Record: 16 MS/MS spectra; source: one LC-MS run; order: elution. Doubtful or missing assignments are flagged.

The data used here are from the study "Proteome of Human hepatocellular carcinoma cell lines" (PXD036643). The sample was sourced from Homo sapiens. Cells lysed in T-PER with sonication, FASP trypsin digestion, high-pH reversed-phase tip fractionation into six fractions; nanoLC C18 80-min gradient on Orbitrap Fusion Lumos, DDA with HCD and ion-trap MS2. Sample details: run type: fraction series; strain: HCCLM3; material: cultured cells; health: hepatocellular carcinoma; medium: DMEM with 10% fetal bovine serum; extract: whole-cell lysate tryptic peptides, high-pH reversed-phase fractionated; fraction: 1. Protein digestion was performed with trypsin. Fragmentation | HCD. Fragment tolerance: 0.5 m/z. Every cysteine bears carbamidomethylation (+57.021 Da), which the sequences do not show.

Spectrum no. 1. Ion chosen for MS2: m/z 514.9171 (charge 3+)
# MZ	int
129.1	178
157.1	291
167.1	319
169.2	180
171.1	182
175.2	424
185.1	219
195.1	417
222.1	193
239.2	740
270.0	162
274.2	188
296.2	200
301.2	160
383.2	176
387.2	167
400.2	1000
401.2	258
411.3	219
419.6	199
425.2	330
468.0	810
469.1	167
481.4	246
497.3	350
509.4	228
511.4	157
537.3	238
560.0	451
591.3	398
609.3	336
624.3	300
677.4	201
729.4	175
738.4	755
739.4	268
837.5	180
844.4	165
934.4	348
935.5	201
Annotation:
175.2  y1 +R
400.2  y3 +PQ
537.3  y4 +H
624.3  y5 +S
738.4  y6 +N
837.5  y7 +V
419.6  y7++
934.4  y8 +P
468.0  y8++
511.4  y9++ +S
560.0  y10++ +P
481.4  y13+++ +HGE
239.2  b2 +TH
296.2  b3 +G
425.2  b4 +E
609.3  b6 +PS
157.1  y1-H2O
383.2  y3-NH3
591.3  b6-H2O
401.2  y3 iso1
739.4  y6 iso1
935.5  y8 iso1
Peptide call: THGEPSPVNSHPQR
How sure: 0.99
Competing matches: none
Modified residues: none; Matched intensity: 68%; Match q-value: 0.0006; Protein match: Glutamine--fructose-6-phosphate aminotransferase [isomerizing] 1 (GFPT1, Q06210)

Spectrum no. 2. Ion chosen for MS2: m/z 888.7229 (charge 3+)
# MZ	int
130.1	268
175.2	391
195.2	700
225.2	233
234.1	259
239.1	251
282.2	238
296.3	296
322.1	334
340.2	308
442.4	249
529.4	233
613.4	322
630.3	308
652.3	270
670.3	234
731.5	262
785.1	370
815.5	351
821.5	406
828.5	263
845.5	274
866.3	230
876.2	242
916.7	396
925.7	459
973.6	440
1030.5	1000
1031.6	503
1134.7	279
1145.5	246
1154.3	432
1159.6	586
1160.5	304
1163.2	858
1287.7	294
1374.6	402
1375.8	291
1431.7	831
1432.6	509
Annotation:
175.2  y1 +R
442.4  y4 +GPI
529.4  y5 +S
630.3  y6 +T
731.5  y7 +T
845.5  y8 +N
973.6  y10 +GA
1030.5  y11 +G
1159.6  y12 +E
1287.7  y13 +Q
1374.6  y14 +S
1431.7  y15 +G
785.1  y16++ +H
925.7  y19++ +GHS
1134.7  y23++
1163.2  y24++ +G
821.5  y25+++ +H
340.2  b3 +TTH
613.4  b6 +GSE
828.5  y17++ or y8-NH3
866.3  b18-NH3++ or b18-H2O++
916.7  y9 or y19-H2O++
1031.6  y11 iso1
1160.5  y12 iso1
1375.8  y14 iso1
1432.6  y15 iso1
Peptide call: TTHGSESDGHSHGSQEGGANTTSGPIR
How sure: 0.99
Competing matches: none
Modified residues: none; Matched intensity: 71%; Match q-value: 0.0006; Protein match: CD44 antigen (CD44, P16070)

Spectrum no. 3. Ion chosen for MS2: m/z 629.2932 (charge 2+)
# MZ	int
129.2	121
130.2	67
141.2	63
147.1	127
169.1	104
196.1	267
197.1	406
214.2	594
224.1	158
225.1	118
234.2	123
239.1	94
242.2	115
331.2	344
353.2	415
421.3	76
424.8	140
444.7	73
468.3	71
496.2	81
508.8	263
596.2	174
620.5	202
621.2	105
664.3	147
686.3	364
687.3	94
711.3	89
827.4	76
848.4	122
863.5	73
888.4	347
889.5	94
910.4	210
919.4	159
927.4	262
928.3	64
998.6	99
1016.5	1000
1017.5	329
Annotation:
147.1  y1 +K
234.2  y2 +S
331.2  y3 +P
468.3  y4 +D(na)
596.2  y5 +Q
711.3  y6 +D
848.4  y7 +H
424.8  y7++
919.4  y8 +A
1016.5  y9 +P
508.8  y9++
242.2  b2 +QL
927.4  b8
129.2  y1-H2O
224.1  b2-H2O
910.4  b8-NH3
214.2  a2
620.5  precursor-H2O++
928.3  b8 iso1
1017.5  y9 iso1
Peptide call: QLPAHDQDPSK + a sodium ion in place of a proton (+21.982 Da) (site open)
How sure: 0.90
Competing matches: none
Protein match: Testin (TES, Q9UGI8)

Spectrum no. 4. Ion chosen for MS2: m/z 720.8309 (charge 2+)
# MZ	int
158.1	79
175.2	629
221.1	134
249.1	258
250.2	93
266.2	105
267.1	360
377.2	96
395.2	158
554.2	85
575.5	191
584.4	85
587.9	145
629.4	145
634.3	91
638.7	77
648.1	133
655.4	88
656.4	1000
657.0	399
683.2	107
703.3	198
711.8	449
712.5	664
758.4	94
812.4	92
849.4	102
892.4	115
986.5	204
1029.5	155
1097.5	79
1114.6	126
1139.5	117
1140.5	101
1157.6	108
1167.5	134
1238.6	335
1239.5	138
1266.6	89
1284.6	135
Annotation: nothing assigned
Peptide call: unidentified

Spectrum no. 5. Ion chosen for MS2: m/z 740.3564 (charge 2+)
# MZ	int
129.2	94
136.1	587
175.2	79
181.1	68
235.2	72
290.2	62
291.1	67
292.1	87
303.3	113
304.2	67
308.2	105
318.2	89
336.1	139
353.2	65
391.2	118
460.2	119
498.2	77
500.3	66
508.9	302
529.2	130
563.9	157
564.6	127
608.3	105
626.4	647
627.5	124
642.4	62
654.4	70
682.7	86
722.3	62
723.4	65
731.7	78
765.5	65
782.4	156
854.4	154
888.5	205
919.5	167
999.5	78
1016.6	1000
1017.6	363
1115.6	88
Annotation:
318.2  y4
529.2  y7 +PGG
626.4  y8 +P
782.4  y9 +R
919.5  y10 +H
460.2  y10++
1016.6  y11 +P
508.9  y11++
654.4  y13++ +YQ
336.1  b3 +N(deam)GY
854.4  b7
129.2  y1-H2O
608.3  y8-H2O
765.5  y9-NH3
999.5  y11-NH3
308.2  a3
136.1  imm(Y)
627.5  y8 iso1
1017.6  y11 iso1
Peptide call: N(deam)GYQPHRPPGGGGGK
How sure: 0.99
Competing matches: none
Modified residues: deamidation on N1; Matched intensity: 71%; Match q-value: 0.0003; Protein match: 7SK snRNA methylphosphate capping enzyme (MEPCE, Q7L2J0)

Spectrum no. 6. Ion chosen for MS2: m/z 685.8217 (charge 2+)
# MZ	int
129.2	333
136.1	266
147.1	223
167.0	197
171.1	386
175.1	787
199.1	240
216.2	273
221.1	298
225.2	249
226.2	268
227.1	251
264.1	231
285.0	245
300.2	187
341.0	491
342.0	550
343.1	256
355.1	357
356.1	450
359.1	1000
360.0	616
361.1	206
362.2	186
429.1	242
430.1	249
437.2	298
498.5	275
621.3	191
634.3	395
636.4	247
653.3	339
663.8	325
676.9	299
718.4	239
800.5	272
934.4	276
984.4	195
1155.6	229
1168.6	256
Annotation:
175.1  y1 +R
359.1  y3 +LA
718.4  y6 +ETE
934.4  y8 +TD
636.4  y11++ +VTD(na)
199.1  b2 +VV
300.2  b3 +T
437.2  b4 +D(na)
653.3  b6 +TD
171.1  a2
676.9  precursor-H2O++
Peptide call: VVTDTDETELAR with a sodium ion in place of a proton (+21.982 Da); the site is not settled
How sure: 0.90
Competing matches: none
Protein match: Eukaryotic translation initiation factor 2 subunit 1 (EIF2S1, P05198)

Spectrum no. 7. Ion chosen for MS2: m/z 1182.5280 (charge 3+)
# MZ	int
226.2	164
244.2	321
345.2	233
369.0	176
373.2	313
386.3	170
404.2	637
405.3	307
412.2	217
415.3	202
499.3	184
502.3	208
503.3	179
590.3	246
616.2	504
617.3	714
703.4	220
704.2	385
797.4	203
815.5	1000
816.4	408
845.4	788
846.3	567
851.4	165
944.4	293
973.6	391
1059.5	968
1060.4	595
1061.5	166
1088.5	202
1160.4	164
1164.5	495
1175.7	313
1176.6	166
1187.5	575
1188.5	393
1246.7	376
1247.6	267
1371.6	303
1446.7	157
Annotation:
404.2  y3 +KEK
590.3  y5 +GE
815.5  y7 +PQ
973.6  y9 +GT
1088.5  y10 +D
1175.7  y11 +S
1246.7  y12 +A
1446.7  y14 +SI
415.3  b3 +REE
502.3  b4 +S
845.4  b7 +PMD
944.4  b8 +V
1059.5  b9 +D
1187.5  b10 +Q
1371.6  b12 +PS
386.3  y3-H2O
797.4  y7-H2O
816.4  y7 iso1
1060.4  b9 iso1
1176.6  y11 iso1
1188.5  b10 iso1
1247.6  y12 iso1
Peptide call: REESPMDVDQPSPSAQDTQ(deam)SIASDGTPQGEKEK
How sure: 0.45
Competing matches: REESPMDVDQPSPSAQ(deam)DTQSIASDGTPQGEKEK (prob. 0.30)
Same sequence; the site is what is uncertain.

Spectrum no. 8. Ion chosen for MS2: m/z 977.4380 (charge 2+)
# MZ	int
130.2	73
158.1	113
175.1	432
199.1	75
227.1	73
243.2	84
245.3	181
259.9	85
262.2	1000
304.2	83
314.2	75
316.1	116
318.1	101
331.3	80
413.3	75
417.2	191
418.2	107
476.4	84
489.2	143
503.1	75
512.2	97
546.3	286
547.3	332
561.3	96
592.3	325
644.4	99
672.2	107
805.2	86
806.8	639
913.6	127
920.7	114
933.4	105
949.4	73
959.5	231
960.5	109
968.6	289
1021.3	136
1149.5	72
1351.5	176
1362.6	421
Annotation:
175.1  y1 +R
262.2  y2 +S
592.3  y5 +SQD
1149.5  y10
806.8  y14++
227.1  b2 +LL
805.2  b7
1362.6  b12
158.1  y1-NH3
199.1  a2
314.2  a3
968.6  precursor-H2O++
Peptide call: LLDTNPEINQSDSQDSR plus a sodium ion in place of a proton (+21.982 Da), site not determined
How sure: 0.40
Competing matches: none

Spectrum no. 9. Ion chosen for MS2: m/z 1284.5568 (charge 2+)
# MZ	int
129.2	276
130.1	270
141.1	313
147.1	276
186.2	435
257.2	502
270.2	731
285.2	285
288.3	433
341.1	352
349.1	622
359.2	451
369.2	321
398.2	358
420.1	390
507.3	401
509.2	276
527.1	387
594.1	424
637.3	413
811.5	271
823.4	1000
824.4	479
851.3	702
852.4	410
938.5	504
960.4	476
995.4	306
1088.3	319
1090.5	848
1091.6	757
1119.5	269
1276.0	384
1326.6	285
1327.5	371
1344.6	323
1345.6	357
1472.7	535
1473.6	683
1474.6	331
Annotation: nothing assigned
Peptide call: unassigned

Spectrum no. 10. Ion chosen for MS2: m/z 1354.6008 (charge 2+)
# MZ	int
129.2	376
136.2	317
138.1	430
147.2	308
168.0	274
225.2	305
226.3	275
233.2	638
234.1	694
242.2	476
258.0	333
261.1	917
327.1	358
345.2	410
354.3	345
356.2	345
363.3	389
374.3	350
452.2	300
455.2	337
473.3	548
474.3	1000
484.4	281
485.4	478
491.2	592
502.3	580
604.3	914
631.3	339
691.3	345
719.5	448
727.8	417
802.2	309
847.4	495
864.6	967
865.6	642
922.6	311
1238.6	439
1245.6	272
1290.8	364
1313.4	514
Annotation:
147.2  y1 +K
234.1  y2 +S
363.3  y3 +E
491.2  y4 +Q
604.3  y5 +L
864.6  y7 +PY
719.5  b6
1238.6  b11
922.6  b16++
129.2  y1-H2O
136.2  imm(Y)
865.6  y7 iso1
Peptide call: LPQQDHTTTTDSEMEEPYLQESK via the M+1 peak
How sure: 0.90
Competing matches: none
Modified residues: none; Matched intensity: 35%; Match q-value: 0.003; Protein match: Polyhomeotic-like protein 2 (PHC2, Q8IXK0)

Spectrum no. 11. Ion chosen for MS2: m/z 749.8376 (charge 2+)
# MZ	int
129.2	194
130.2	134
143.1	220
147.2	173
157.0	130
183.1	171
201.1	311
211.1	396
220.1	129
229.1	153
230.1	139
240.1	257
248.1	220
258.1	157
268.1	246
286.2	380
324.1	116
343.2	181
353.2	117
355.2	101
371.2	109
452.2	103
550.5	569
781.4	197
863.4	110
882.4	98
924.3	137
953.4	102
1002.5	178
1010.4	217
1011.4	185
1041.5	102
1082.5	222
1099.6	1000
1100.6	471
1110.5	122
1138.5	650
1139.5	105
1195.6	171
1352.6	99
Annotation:
147.2  y1 +K
1041.5  y9
1138.5  y10 +P
248.1  b2 +CS
924.3  b8
1110.5  b10 +SV
1352.6  b12 +LE
129.2  y1-H2O
258.1  y2-H2O
371.2  y3-H2O
953.4  y8-NH3
343.2  b3-H2O
220.1  a2
781.4  a7
1082.5  a10
1139.5  y10 iso1
Peptide call: CSLPAEEDSVLEK with a sodium ion in place of a proton (+21.982 Da) (unlocalised)
How sure: 0.90
Competing matches: none
Protein match: Microtubule-associated protein 4 (MAP4, P27816)

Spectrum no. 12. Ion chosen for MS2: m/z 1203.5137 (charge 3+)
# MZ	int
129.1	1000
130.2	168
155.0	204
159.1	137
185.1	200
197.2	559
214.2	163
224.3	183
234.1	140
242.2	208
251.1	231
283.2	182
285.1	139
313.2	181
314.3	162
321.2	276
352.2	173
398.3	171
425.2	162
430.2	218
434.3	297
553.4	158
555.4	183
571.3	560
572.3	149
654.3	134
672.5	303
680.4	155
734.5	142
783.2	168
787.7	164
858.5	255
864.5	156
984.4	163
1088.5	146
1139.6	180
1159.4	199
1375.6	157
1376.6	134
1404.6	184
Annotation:
234.1  y2 +SK
321.2  y3 +S
434.3  y4 +L
571.3  y5 +H
672.5  y6 +T
858.5  y7 +W
1088.5  y9 +DD
1404.6  y13
242.2  b2 +KI
313.2  b3 +A
555.4  b5 +LE
734.5  b13++
864.5  b15++ +ME
129.1  y1-H2O
553.4  y5-H2O
654.3  y6-H2O
224.3  b2-H2O
214.2  a2
398.3  a4
159.1  imm(W)
572.3  y5 iso1
Peptide call: KIALESEGRPEEQMESDN(deam)CSGGDDDWTHLSSK
How sure: 0.80
Competing matches: none

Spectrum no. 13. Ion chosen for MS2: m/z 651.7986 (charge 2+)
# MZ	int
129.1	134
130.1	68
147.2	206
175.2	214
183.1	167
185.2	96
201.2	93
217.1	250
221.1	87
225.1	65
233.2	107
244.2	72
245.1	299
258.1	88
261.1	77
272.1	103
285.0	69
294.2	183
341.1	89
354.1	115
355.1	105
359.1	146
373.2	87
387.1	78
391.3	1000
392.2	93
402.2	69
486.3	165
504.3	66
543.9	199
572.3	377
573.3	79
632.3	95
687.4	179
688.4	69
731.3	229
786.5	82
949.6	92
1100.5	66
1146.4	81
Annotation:
175.2  y1 +R
572.3  y5
687.4  y6 +D
786.5  y7 +V
949.6  y8 +Y
543.9  y9++ +D(na)
217.1  b2 +SE
354.1  b3 +D(na)
731.3  b6 +YVD
1100.5  a10
573.3  y5 iso1
688.4  y6 iso1
Peptide call: SEDYVDIVQGR + a sodium ion in place of a proton (+21.982 Da) (site open)
How sure: 0.90
Competing matches: none
Protein match: Procollagen-lysine,2-oxoglutarate 5-dioxygenase 1 (PLOD1, Q02809)

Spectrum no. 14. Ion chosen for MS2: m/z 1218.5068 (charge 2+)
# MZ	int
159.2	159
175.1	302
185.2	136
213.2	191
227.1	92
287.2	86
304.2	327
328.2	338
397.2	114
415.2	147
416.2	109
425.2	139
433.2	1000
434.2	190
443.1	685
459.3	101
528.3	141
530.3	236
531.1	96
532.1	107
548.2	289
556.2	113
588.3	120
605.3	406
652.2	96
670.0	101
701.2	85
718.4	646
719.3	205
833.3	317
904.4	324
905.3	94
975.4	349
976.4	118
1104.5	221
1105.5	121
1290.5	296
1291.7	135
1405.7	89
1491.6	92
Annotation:
175.1  y1 +R
304.2  y2 +E
433.2  y3 +E
548.2  y4 +N(deam)
605.3  y5 +G
718.4  y6 +L
833.3  y7 +D
904.4  y8 +A
975.4  y9 +A
1104.5  y10 +E
1290.5  y11 +W
1491.6  y13 +SN
287.2  y2-NH3
415.2  y3-H2O
530.3  y4-H2O
588.3  y5-NH3
701.2  y6-NH3
556.2  b6-NH3
434.2  y3 iso1
531.1  y4-H2O iso1
719.3  y6 iso1
905.3  y8 iso1
976.4  y9 iso1
1105.5  y10 iso1
1291.7  y11 iso1
Peptide call: SASPDDDLGSSNWEAADLGN(deam)EER
How sure: 0.98
Competing matches: none
Modified residues: deamidation on N20; Matched intensity: 71%; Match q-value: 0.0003; Protein match: Small acidic protein (SMAP, O00193)

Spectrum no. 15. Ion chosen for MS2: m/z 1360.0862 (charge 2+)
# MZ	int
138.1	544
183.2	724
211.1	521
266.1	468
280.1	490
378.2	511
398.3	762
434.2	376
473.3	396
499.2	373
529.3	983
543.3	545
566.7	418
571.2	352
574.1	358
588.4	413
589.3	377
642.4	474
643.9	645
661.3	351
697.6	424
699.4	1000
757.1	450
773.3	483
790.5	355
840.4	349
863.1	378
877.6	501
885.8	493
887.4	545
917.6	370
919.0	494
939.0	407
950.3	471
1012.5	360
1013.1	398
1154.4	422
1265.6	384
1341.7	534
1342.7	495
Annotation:
398.3  y3 +HNK
529.3  y4 +M
642.4  y5 +I
699.4  y6 +G
773.3  y13++
661.3  b6
Peptide call: ESSPLFDDGQPWGEETEDGIMHNK via the M+1 peak
How sure: 0.75
Competing matches: none

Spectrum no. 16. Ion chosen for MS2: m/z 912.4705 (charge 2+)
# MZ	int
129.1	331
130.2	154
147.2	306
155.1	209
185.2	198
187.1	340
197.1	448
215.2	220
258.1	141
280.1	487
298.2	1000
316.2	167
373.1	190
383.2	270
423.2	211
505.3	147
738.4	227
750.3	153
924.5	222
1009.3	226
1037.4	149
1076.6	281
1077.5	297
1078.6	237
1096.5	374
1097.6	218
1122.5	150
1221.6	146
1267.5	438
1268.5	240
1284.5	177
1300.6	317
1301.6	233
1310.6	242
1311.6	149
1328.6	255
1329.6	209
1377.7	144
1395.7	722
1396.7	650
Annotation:
147.2  y1 +K
1395.7  y12
215.2  b2 +LT
316.2  b3 +T
750.3  b7
1328.6  b12
129.1  y1-H2O
1377.7  y12-H2O
197.1  b2-H2O
298.2  b3-H2O
1096.5  b10-H2O
1310.6  b12-H2O
187.1  a2
1097.6  b10-H2O iso1
1311.6  b12-H2O iso1
1329.6  b12 iso1
1396.7  y12 iso1
Peptide call: LTTLPSDFCGLTHLVK with a sodium ion in place of a proton (+21.982 Da) (unlocalised)
How sure: 0.40
Competing matches: none